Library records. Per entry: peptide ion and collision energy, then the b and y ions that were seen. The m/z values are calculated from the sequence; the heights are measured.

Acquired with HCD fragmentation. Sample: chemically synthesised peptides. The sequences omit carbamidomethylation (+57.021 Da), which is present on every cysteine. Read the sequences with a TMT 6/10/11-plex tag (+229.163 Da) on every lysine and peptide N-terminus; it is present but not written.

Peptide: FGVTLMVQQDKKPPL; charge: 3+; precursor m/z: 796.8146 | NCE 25
> 229.155 (int. 7) <y2>
> 326.207 (int. 43) <y3>
> 377.239 (int. 11) <b1>
> 434.260 (int. 4) <b2>
> 520.865 (int. 100) <y5++>
> 533.328 (int. 7) <b3>
> 578.379 (int. 4) <y6++>
> 634.376 (int. 4) <b4>
> 642.408 (int. 7) <y7++>
> 683.465 (int. 7) <y4>
> 706.437 (int. 11) <y8++>
> 747.460 (int. 11) <b5>
> 755.971 (int. 7) <y9++>
> 821.492 (int. 7) <y10++>
> 853.489 (int. 11) <b11++>
> 878.501 (int. 11) <b6>
> 928.558 (int. 18) <y12++>
> 977.569 (int. 7) <b7>
> 1006.603 (int. 25) <y14++>
> 1032.118 (int. 39) <b12++>
> 1080.645 (int. 14) <b13++>
> 1348.713 (int. 18) <b10>

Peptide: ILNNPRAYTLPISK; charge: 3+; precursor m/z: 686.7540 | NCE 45
> 337.226 (int. 2) <y4++>
> 343.254 (int. 54) <b1>
> 376.276 (int. 38) <y1>
> 456.338 (int. 31) <b2>
> 463.308 (int. 84) <y2>
> 469.293 (int. 14) <b6++>
> 504.811 (int. 3) <b7++>
> 570.381 (int. 49) <b3>
> 576.392 (int. 24) <y3>
> 586.343 (int. 6) <b8++>
> 636.867 (int. 16) <b9++>
> 673.445 (int. 100) <y4>
> 684.424 (int. 82) <b4>
> 687.919 (int. 7) <y10++>
> 693.409 (int. 10) <b10++>
> 741.935 (int. 5) <b11++>
> 744.940 (int. 1) <y11++>
> 781.477 (int. 7) <b5>
> 786.529 (int. 12) <y5>
> 801.962 (int. 3) <y12++>
> 841.993 (int. 1) <b13++>
> 858.504 (int. 6) <y13++>
> 887.576 (int. 8) <y6>
> 937.578 (int. 3) <b6>
> 1050.640 (int. 5) <y7>
> 1121.677 (int. 4) <y8>
> 1171.678 (int. 2) <b8>
> 1272.726 (int. 6) <b9>
> 1374.831 (int. 1) <y10>
> 1385.810 (int. 3) <b10>
> 1482.863 (int. 2) <b11>
> 1682.979 (int. 1) <b13>

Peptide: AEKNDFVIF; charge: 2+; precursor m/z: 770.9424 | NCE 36
> 279.170 (int. 2) <y2>
> 301.207 (int. 2) <b1>
> 430.250 (int. 2) <b2>
> 451.279 (int. 2) <b4++>
> 508.792 (int. 100) <b5++>
> 582.327 (int. 55) <b6++>
> 631.861 (int. 46) <b7++>
> 688.403 (int. 11) <b8++>
> 1016.578 (int. 6) <b5>
> 1163.646 (int. 3) <b6>
> 1262.714 (int. 2) <b7>

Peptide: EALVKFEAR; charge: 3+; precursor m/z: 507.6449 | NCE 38
> 175.119 (int. 45) <y1>
> 246.156 (int. 100) <y2>
> 359.213 (int. 16) <b1>
> 375.199 (int. 3) <y3>
> 430.250 (int. 21) <b2>
> 440.266 (int. 4) <y5++>
> 489.800 (int. 4) <y6++>
> 500.334 (int. 62) <b5++>
> 522.267 (int. 6) <y4>
> 543.334 (int. 28) <b3>
> 546.342 (int. 5) <y7++>
> 573.868 (int. 27) <b6++>
> 581.861 (int. 22) <y8++>
> 638.389 (int. 74) <b7++>
> 642.402 (int. 13) <b4>
> 673.908 (int. 23) <b8++>
> 879.525 (int. 2) <y5>
> 978.593 (int. 2) <y6>
> 1091.677 (int. 1) <y7>
> 1162.715 (int. 1) <y8>

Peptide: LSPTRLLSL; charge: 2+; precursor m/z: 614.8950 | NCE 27
> 132.102 (int. 5) <y1>
> 219.134 (int. 46) <y2>
> 332.218 (int. 10) <y3>
> 343.254 (int. 100) <b1>
> 392.748 (int. 52) <b5++>
> 430.286 (int. 58) <b2>
> 449.290 (int. 18) <b6++>
> 505.832 (int. 64) <b7++>
> 549.348 (int. 71) <b8++>
> 784.488 (int. 5) <b5>
> 799.504 (int. 41) <y7>
> 886.536 (int. 72) <y8>
> 1010.656 (int. 5) <b7>

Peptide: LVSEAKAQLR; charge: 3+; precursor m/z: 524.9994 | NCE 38
> 175.119 (int. 77) <y1>
> 288.203 (int. 6) <y2>
> 343.254 (int. 40) <b1>
> 416.262 (int. 5) <y3>
> 422.782 (int. 3) <y5++>
> 442.323 (int. 24) <b2>
> 458.301 (int. 60) <y6++>
> 487.299 (int. 11) <y4>
> 522.822 (int. 8) <y7++>
> 529.355 (int. 15) <b3>
> 543.850 (int. 84) <b6++>
> 566.338 (int. 38) <y8++>
> 579.368 (int. 53) <b7++>
> 615.872 (int. 66) <y9++>
> 643.398 (int. 100) <b8++>
> 658.397 (int. 28) <b4>
> 699.940 (int. 44) <b9++>
> 729.434 (int. 5) <b5>
> 915.594 (int. 3) <y6>
> 1131.668 (int. 5) <y8>

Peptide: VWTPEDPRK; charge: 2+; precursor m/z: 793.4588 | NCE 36
> 329.239 (int. 19) <b1>
> 376.276 (int. 10) <y1>
> 515.318 (int. 11) <b2>
> 616.366 (int. 15) <b3>
> 629.430 (int. 100) <y3>
> 842.461 (int. 2) <b5>
> 957.488 (int. 43) <b6>
> 970.552 (int. 2) <y6>
> 1071.600 (int. 1) <y7>
> 1257.679 (int. 3) <y8>

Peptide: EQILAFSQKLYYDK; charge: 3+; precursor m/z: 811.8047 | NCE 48
> 359.213 (int. 75) <b1>
> 376.276 (int. 49) <y1>
> 487.271 (int. 100) <b2>
> 491.303 (int. 10) <y2>
> 600.355 (int. 45) <b3>
> 654.366 (int. 10) <y3>
> 713.440 (int. 28) <b4>
> 752.450 (int. 2) <b9++>
> 784.477 (int. 21) <b5>
> 817.429 (int. 6) <y4>
> 930.513 (int. 5) <y5>
> 931.545 (int. 6) <b6>
> 1018.577 (int. 2) <b7>
> 1146.636 (int. 1) <b8>

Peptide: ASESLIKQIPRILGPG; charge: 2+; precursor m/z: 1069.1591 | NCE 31
> 173.092 (int. 18) <y2>
> 301.207 (int. 24) <b1>
> 388.239 (int. 9) <b2>
> 517.282 (int. 30) <b3>
> 604.314 (int. 17) <b4>
> 654.422 (int. 15) <y10++>
> 709.436 (int. 100) <y7>
> 714.945 (int. 14) <b9++>
> 717.398 (int. 23) <b5>
> 811.022 (int. 46) <y13++>
> 822.520 (int. 24) <y8>
> 830.482 (int. 35) <b6>
> 841.522 (int. 37) <b11++>
> 875.543 (int. 11) <y14++>
> 898.064 (int. 42) <b12++>
> 919.059 (int. 19) <y15++>
> 950.578 (int. 29) <y9>
> 954.606 (int. 81) <b13++>
> 983.117 (int. 57) <b14++>
> 1187.740 (int. 22) <b7>
> 1307.836 (int. 34) <y10>
> 1315.799 (int. 34) <b8>
> 1420.920 (int. 10) <y11>
> 1428.883 (int. 37) <b9>
> 1621.036 (int. 12) <y13>

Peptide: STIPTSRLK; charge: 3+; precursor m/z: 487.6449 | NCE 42
> 317.202 (int. 21) <b1>
> 366.750 (int. 8) <y4++>
> 376.276 (int. 100) <y1>
> 418.250 (int. 93) <b2>
> 465.800 (int. 26) <y6++>
> 486.787 (int. 13) <b7++>
> 489.360 (int. 46) <y2>
> 522.342 (int. 5) <y7++>
> 531.334 (int. 95) <b3>
> 572.866 (int. 8) <y8++>
> 729.434 (int. 8) <b5>
> 833.541 (int. 6) <y5>
> 930.593 (int. 29) <y6>

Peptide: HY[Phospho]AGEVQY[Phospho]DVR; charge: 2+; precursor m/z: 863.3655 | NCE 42
> 175.119 (int. 35) <y1>
> 274.187 (int. 100) <y2>
> 367.229 (int. 27) <b1>
> 389.214 (int. 3) <y3>
> 434.184 (int. 11) <b5++>
> 483.718 (int. 3) <b6++>
> 610.259 (int. 9) <b2>
> 632.244 (int. 3) <y4>
> 681.296 (int. 6) <b3>
> 738.317 (int. 5) <b4>
> 760.303 (int. 2) <y5>
> 859.371 (int. 6) <y6>
> 867.360 (int. 14) <b5>
> 966.428 (int. 6) <b6>
> 1045.435 (int. 3) <y8>
> 1094.487 (int. 2) <b7>
> 1116.472 (int. 5) <y9>
> 1359.502 (int. 1) <y10>

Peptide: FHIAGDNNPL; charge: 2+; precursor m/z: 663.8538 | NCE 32
> 229.155 (int. 100) <y2>
> 343.198 (int. 4) <y3>
> 377.239 (int. 6) <b1>
> 378.224 (int. 3) <b5++>
> 435.737 (int. 17) <b6++>
> 492.759 (int. 25) <b7++>
> 514.298 (int. 28) <b2>
> 549.780 (int. 38) <b8++>
> 598.307 (int. 5) <b9++>
> 627.382 (int. 22) <b3>
> 698.419 (int. 18) <b4>
> 755.440 (int. 4) <b5>
> 870.467 (int. 11) <b6>
> 984.510 (int. 15) <b7>
> 1098.553 (int. 31) <b8>

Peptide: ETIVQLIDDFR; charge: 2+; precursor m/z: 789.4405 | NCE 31
> 175.119 (int. 8) <y1>
> 322.187 (int. 100) <y2>
> 359.213 (int. 13) <b1>
> 437.214 (int. 19) <y3>
> 460.260 (int. 9) <b2>
> 552.241 (int. 2) <y4>
> 573.345 (int. 13) <b3>
> 665.325 (int. 2) <y5>
> 672.413 (int. 14) <b4>
> 778.409 (int. 3) <y6>
> 800.472 (int. 14) <b5>
> 906.468 (int. 4) <y7>
> 913.556 (int. 11) <b6>
> 1005.536 (int. 6) <y8>
> 1026.640 (int. 6) <b7>
> 1118.620 (int. 3) <y9>
> 1141.667 (int. 12) <b8>
> 1219.668 (int. 7) <y10>
> 1256.694 (int. 33) <b9>
> 1403.762 (int. 2) <b10>

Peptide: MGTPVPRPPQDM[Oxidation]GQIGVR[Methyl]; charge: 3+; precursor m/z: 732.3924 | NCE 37
> 173.116 (int. 3) <y3++>
> 189.135 (int. 45) <y1>
> 322.198 (int. 5) <y6++>
> 345.224 (int. 6) <y3>
> 361.211 (int. 43) <b1>
> 418.232 (int. 22) <b2>
> 458.309 (int. 3) <y4>
> 484.781 (int. 26) <b7++>
> 519.280 (int. 96) <b3>
> 565.785 (int. 6) <y10++>
> 614.311 (int. 23) <y11++>
> 616.333 (int. 3) <b4>
> 643.389 (int. 17) <y6>
> 645.863 (int. 5) <b10++>
> 703.377 (int. 100) <b11++>
> 715.401 (int. 100) <b5>
> 740.888 (int. 3) <y13++>
> 790.424 (int. 12) <y7>
> 805.405 (int. 3) <b13++>
> 812.454 (int. 4) <b6>
> 838.949 (int. 11) <y15++>
> 869.434 (int. 9) <b14++>
> 917.983 (int. 8) <y17++>
> 954.487 (int. 6) <b16++>
> 1227.615 (int. 7) <y11>